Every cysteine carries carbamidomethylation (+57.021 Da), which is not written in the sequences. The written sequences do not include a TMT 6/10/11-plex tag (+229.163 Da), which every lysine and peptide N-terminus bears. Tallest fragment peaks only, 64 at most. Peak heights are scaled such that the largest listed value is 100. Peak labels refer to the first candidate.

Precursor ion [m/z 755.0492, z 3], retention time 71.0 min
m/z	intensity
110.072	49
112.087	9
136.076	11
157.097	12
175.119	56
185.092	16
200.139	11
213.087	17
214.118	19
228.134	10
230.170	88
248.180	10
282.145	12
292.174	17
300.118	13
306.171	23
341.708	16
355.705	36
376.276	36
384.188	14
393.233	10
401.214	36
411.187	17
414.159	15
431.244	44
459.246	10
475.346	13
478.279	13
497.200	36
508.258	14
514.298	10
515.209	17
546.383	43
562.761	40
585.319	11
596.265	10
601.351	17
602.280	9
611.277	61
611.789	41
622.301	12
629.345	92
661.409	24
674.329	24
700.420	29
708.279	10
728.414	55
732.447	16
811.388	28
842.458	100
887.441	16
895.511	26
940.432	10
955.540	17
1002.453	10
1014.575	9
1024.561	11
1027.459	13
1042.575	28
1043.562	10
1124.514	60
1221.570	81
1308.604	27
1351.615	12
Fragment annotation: 110.072: immonium H; 112.087: immonium R-NH3; 157.097: SP-CO internal; 175.119: y(1); 185.092: SP internal; 200.139: NL-CO internal; 214.118: VN internal; 228.134: NL internal; 230.170: whole tag; 282.145: SPP internal; 384.188: y(3)-NH3; 401.214: y(3); 411.187: PPSE internal; 431.244: b(3); 514.298: y(4); 562.761: y(9)++; 601.351: a(5); 602.280: y(10)-H2O++; 629.345: b(5); 674.329: y(5); 700.420: a(6); 708.279: PPSEHC internal; 728.414: b(6); 811.388: y(6); 842.458: b(7); 940.432: y(7); 955.540: b(8); 1014.575: a(9); 1024.561: b(9)-H2O; 1027.459: y(8); 1042.575: b(9); 1124.514: y(9); 1221.570: y(10); 1308.604: y(11)
Proposed peptide: SGGPTVNLSPPSEHCIPER
Assignment confidence: 99%
Alternative assignments: nothing close
Modifications: only the fixed ones
Formula: C93[13C]4H156N27[15N]O32S
Calculated monoisotopic mass: 2262.1266 Da
Cleavages seen: 14 of 18
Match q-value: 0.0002
Residues whose order the peaks leave open: S1-G3, P4-T5, P17-E18

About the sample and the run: The sample was sourced from Canis lupus familiaris. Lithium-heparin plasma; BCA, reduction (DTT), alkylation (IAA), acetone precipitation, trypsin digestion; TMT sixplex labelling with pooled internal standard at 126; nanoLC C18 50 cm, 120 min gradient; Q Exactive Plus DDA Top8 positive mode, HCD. The proteins were cleaved with trypsin. Recorded on Q Exactive Plus.